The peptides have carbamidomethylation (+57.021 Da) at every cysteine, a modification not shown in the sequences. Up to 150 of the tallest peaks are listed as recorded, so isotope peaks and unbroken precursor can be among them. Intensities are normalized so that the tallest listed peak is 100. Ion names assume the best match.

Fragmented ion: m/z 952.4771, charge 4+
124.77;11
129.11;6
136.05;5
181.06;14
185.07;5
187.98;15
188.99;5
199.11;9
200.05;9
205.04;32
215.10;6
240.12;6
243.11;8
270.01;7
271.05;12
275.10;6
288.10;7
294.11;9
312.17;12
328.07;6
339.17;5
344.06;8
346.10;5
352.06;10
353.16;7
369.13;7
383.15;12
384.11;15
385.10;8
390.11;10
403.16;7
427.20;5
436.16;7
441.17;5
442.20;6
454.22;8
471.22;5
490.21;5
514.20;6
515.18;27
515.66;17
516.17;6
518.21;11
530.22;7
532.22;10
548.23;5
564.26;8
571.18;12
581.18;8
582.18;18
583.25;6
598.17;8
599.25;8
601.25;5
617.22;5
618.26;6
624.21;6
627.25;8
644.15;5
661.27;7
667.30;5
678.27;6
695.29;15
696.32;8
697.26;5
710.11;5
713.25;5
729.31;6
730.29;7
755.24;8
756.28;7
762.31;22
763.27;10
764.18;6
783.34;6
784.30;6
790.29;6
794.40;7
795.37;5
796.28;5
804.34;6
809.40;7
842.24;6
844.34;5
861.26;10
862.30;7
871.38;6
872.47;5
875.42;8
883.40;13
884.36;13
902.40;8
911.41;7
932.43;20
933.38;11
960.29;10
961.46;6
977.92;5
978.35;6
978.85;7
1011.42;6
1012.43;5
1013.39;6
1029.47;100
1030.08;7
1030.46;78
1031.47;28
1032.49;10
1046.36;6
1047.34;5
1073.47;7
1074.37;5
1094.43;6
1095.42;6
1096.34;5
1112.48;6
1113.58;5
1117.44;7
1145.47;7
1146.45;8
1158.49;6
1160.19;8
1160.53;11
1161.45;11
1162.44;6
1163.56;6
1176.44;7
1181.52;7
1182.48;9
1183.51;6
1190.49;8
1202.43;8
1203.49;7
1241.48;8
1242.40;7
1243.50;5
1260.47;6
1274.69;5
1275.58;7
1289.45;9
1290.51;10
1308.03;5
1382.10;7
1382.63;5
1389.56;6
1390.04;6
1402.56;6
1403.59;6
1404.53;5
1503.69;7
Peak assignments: 275.10 y(2), 403.16 y(3), 532.22 y(4), 661.27 y(5), 762.31 y(6), 875.42 y(7), 932.43 y(8), 1029.47 y(9), 1160.53 y(10), 1289.45 y(11), 1181.52 y(20)++, 205.04 b(2), 352.06 b(3), 1145.47 b(11), 1260.47 b(12), 1389.56 b(25)++, 514.20 y(4)-H2O, 187.98 b(2)-NH3, 515.18 y(4)-NH3 or y(9)++, 136.05 imm Y, 763.27 y(6) isotope
Suggested sequence: GM(ox)FPTIAAQIVDNAPYEKVEDVLEMPGLTEEQKK
Conf.: 98%
Mods: oxidation on M2
Chemical formula: C168H268N40O56S2
Calculated monoisotopic mass: 3805.8794 Da
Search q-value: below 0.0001
Protein match: Photosystem II extrinsic protein U (psbU, Q10VH7)
Position in protein: 78-111
Taxon: Trichodesmium erythraeum

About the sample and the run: The sample was prepared from Trichodesmium erythraeum IMS101. Recorded for this sample: strain: IMS101. The peptides come from proteins digested with trypsin. The instrument used was Orbitrap Fusion. Expect fragment mass errors of up to 0.5 m/z.